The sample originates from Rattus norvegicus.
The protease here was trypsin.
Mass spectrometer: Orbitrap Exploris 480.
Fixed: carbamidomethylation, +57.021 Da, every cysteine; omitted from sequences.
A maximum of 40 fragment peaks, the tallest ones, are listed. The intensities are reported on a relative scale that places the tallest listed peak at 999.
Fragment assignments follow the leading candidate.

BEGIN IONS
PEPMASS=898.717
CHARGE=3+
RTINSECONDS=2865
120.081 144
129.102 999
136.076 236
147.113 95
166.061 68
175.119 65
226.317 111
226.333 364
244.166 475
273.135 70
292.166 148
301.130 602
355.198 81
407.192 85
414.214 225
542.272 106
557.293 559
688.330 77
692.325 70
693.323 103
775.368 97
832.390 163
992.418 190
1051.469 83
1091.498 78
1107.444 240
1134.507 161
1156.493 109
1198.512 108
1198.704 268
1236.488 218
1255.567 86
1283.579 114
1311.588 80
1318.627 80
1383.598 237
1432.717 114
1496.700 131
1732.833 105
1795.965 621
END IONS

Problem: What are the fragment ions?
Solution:
m/z 120.081: imm(F)
m/z 129.102: y1-H2O
m/z 136.076: imm(Y)
m/z 147.113: y1
m/z 244.166: y2
m/z 292.166: b2
m/z 355.198: y3-H2O
m/z 407.192: b3
m/z 557.293: y5
m/z 688.330: y6
m/z 693.323: b6
m/z 775.368: y7
m/z 832.390: y8
m/z 992.418: y9
m/z 1051.469: b9
m/z 1107.444: y10
m/z 1134.507: b10-CH4SO
m/z 1198.512: b10
m/z 1236.488: y11
m/z 1311.588: b11

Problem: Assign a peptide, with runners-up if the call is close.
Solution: YKDSAQKDDM[Oxidation]IFEDCGSMPSEPK (prob. 99%)

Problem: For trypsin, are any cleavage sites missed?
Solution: 2 missed, following K2 and K7.

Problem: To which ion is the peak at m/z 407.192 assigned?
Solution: At m/z 407.192 the ion is b3, which denotes the first 3 residues (YKD), charge 1+.